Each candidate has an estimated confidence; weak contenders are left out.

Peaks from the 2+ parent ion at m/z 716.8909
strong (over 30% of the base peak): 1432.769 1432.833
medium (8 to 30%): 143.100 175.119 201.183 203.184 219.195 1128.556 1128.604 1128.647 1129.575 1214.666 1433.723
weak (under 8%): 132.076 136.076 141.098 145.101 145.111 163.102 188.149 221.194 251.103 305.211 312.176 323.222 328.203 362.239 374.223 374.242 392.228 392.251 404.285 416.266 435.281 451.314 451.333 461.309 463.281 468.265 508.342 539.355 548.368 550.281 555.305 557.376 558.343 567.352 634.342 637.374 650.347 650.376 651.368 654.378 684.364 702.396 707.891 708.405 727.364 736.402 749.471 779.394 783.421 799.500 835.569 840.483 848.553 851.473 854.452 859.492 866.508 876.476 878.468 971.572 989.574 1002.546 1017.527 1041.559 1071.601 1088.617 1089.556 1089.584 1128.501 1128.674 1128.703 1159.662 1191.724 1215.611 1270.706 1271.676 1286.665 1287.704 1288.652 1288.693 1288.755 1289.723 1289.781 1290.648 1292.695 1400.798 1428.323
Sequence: (itraq8)-SYVEAYAIGR
Certainty: fairly confident
Molecular formula: C58[13C]7H101N16[15N]O19
Theoretical neutral mass: 1431.7665 Da
Precursor error: +0.5 ppm
Explained intensity: 25%
Peak annotations: immonium Y (136.076), y1+ (175.119), cleaved tag (305.211), y3-NH3+ (328.203), b1+ (392.251), y4+ (416.266), b2+ (555.305), b3+ (654.378), precursor-H2O++ (707.891), y7+ (779.394), b4+ (783.421), b5+ (854.452), y8+ (878.468), b6+ (1017.527), precursor+ (1432.769)
Likely also present: (itraq8)-GTGNLELVAVR (2+), giving b2+ (463.281), y5+ (557.376), y7+ (799.500), b6+ (876.476), b9+ (1159.662)

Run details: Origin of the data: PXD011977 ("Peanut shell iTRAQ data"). Species sampled: Arachis hypogaea. The sample: run type: fraction series; material: shell; extract: high-pH reversed-phase peptide fraction; itraq channels: mixed treatment conditions. Peptides were generated by digestion with trypsin. Spectra from TripleTOF 5600.